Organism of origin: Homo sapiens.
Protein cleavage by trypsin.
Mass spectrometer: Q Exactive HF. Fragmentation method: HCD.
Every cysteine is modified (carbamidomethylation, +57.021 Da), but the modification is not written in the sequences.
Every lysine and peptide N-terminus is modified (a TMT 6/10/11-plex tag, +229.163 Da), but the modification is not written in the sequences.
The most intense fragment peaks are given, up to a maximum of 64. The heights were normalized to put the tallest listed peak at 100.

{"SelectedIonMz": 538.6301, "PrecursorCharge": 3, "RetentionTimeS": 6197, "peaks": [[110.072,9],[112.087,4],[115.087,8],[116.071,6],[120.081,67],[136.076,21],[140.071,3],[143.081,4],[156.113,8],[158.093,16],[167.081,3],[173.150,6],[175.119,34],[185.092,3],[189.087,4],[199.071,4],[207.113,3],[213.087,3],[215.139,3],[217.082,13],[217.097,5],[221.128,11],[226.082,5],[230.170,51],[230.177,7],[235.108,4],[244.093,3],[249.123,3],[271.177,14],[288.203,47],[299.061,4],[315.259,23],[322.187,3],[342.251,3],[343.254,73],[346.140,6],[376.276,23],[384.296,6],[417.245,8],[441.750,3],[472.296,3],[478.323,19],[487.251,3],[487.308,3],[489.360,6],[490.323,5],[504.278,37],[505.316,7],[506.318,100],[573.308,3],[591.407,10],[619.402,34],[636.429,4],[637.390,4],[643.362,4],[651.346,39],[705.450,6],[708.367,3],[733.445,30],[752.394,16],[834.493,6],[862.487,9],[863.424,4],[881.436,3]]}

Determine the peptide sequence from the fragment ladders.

Precursor neutral mass is 1612.868 Da (m/z 538.6301, charge state 3+).

y ions read from the C-terminal end; the starting point is water plus a proton (19.018):
y1 175.119: +156.101 = R
y2 288.203: +113.084 = L/I
y3 417.245: +129.042 = E
y4 504.278: +87.033 = S
y5 651.346: +147.068 = F
y6 752.394: +101.048 = T
y7 881.436: +129.042 = E
The gap from the last y ion to the whole peptide (MH+) is 732.44, which corresponds to a gap, not read here

Reading the b ions from the N-terminus, with a proton (1.007) as the start:
b1 343.254: +342.247 = L/I with the terminal +229.16
b2 506.318: +163.064 = Y
b3 619.402: +113.084 = L/I
b4 733.445: +114.043 = N
b5 862.487: +129.042 = E

The spectrum is assigned to LYLNETFSELR, calculated mass 1612.866 Da. The steps do not tell L from I, so the letters chosen there are not shown by the ladders.

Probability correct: 0.99
Ion assignments:
112.087,immonium R-NH3
120.081,immonium F
136.076,immonium Y
158.093,y1-NH3
175.119,y1
189.087,SE-CO internal
199.071,SE-H2O internal
207.113,FS-CO internal
217.082,SE internal
217.097,FS-H2O internal
221.128,TF-CO internal
226.082,NE-H2O internal
230.170,whole tag
235.108,FS internal
244.093,NE internal
249.123,TF internal
271.177,y2-NH3
288.203,y2
315.259,a1
343.254,b1
417.245,y3
478.323,a2
487.251,y4-NH3
504.278,y4
506.318,b2
591.407,a3
619.402,b3
651.346,y5
705.450,a4
733.445,b4
752.394,y6
834.493,a5
862.487,b5
863.424,y7-H2O
881.436,y7